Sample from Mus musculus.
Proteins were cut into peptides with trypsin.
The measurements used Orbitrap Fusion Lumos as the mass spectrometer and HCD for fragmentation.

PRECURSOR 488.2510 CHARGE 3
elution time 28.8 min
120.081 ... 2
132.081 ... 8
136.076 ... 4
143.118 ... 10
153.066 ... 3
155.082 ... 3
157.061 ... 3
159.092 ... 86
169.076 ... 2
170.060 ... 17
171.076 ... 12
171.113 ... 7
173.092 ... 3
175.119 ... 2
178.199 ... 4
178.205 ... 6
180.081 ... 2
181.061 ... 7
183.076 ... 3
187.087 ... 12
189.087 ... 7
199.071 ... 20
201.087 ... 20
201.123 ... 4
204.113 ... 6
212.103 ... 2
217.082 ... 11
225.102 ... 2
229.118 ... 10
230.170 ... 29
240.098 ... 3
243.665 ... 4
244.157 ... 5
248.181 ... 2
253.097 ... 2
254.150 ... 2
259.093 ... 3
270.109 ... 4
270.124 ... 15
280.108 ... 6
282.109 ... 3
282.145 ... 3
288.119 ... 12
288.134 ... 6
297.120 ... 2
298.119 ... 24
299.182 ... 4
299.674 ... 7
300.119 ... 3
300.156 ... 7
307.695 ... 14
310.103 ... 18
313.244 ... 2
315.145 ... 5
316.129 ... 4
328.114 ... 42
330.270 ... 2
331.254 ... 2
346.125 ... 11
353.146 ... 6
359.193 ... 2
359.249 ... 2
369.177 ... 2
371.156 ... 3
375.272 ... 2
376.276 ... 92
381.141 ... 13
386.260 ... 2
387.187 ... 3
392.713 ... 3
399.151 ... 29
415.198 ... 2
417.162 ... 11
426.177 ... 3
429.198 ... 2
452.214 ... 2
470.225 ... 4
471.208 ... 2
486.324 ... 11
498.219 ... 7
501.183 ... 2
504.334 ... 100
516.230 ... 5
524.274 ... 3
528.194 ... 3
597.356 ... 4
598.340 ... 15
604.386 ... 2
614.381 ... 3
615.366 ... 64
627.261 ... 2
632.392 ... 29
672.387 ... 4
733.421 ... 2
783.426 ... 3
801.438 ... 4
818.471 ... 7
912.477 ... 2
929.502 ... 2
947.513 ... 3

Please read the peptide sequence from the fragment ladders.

The neutral mass of the precursor (m/z 488.2510, 3+) is 1461.731 Da.

With water plus a proton (19.018) as the starting point, the y ladder from the C-terminus reads:
y1 376.276: +357.258 = K(+229.16)
y2 504.334: +128.058 = Q
y3 632.392: +128.058 = Q
y4 818.471: +186.079 = W
y5 947.513: +129.042 = E
Difference between MH+ and the last y ion: 515.23 = an unresolved gap

From the N-terminus, the b series, with one proton (1.007) as its origin:
b2 217.082: +216.075 = a gap, perhaps D + T, or E + S
b3 346.125: +129.043 = E
b4 417.162: +71.037 = A
b5 516.230: +99.068 = V

Combined: {216.075}EAVEWQQK(+229.16). These steps give only the mass of each gap.

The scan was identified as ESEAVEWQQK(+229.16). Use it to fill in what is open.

216.075 = ES (calculated 216.075)
Peptide mass: 1461.730 Da (calculated).

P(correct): 0.99
Fragment assignments:
* 143.118 = int. AV-CO
* 159.092 = immonium W
* 171.113 = int. AV
* 173.092 = int. EA-CO
* 183.076 = int. EA-H2O
* 189.087 = a2
* 199.071 = b2-H2O
* 201.087 = int. EA
* 201.123 = int. VE-CO
* 217.082 = b2
* 229.118 = int. VE
* 230.170 = intact tag
* 244.157 = y2-NH3++
* 270.109 = int. SEA-H2O
* 282.145 = int. EAV-H2O
* 288.119 = int. SEA
* 288.134 = int. EW-CO
* 298.119 = int. EW-H2O
* 300.156 = int. EAV
* 315.145 = int. WQ
* 316.129 = int. EW
* 328.114 = b3-H2O
* 346.125 = b3
* 359.249 = y1-NH3
* 376.276 = y1
* 387.187 = int. SEAV
* 399.151 = b4-H2O
* 415.198 = int. VEW
* 417.162 = b4
* 429.198 = int. EAVE
* 486.324 = y2-H2O
* 498.219 = b5-H2O
* 504.334 = y2
* 516.230 = b5
* 614.381 = y3-H2O
* 615.366 = y3-NH3
* 627.261 = b6-H2O
* 632.392 = y3
* 801.438 = y4-NH3
* 818.471 = y4
* 929.502 = y5-H2O
* 947.513 = y5